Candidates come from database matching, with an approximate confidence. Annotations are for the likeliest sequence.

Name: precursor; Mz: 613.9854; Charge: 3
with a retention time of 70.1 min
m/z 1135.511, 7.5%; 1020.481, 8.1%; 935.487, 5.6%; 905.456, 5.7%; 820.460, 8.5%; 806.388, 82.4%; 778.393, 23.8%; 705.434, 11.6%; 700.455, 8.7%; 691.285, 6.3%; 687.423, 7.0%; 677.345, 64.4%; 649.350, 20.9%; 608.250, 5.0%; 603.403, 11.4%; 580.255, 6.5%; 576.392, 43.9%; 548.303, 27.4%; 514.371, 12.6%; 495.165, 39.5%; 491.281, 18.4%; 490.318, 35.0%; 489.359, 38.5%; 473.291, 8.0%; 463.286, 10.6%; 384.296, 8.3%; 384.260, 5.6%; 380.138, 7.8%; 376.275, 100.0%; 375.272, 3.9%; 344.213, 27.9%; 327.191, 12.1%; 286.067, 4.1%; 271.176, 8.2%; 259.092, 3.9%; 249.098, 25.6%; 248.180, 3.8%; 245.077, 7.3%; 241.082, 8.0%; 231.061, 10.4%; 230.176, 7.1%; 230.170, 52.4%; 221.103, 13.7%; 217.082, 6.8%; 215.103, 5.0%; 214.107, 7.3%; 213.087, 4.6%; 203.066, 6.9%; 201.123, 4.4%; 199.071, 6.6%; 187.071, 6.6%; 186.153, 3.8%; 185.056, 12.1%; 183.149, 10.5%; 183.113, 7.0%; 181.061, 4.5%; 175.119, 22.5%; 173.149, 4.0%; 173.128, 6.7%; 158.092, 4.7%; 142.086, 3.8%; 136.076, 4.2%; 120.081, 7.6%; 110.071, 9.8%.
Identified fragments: 376.275 -> y1 +K[TMT6plex], 489.359 -> y2 +L, 576.392 -> y3 +S, 705.434 -> y4 +E, 820.460 -> y5 +D, 935.487 -> y6 +D, 344.213 -> b1 +[TMT6plex]-N, 491.281 -> b2 +F, 548.303 -> b3 +G, 677.345 -> b4 +E, 806.388 -> b5 +E, 905.456 -> b6 +V, 1020.481 -> b7 +D, 1135.511 -> b8 +D, 687.423 -> y4-H2O, 463.286 -> a2, 649.350 -> a4, 778.393 -> a5, 173.128 -> internal-SL-CO, 183.113 -> internal-SL-H2O, 187.071 -> internal-GE, 199.071 -> internal-ES-H2O, 201.123 -> internal-SL, 203.066 -> internal-DD-CO, 215.103 -> internal-VD, 217.082 -> internal-ES, 231.061 -> internal-DD, 241.082 -> internal-EE-H2O, 245.077 -> internal-DE, 259.092 -> internal-EE, 120.081 -> immonium F, 230.170 -> whole tag
Likeliest peptide: [TMT6plex]-NFGEEVDDESLK[TMT6plex]
Est. probability: 0.99
Molecular formula: C74[13C]8H128N16[15N]2O29
Protein's organism: Homo sapiens

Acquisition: organism=Homo sapiens. Sample conditions: run type: fraction series; material: cells; fraction: 1. Peptides were produced with trypsin as the protease. Spectra were acquired by HCD fragmentation; the instrument was Q Exactive HF.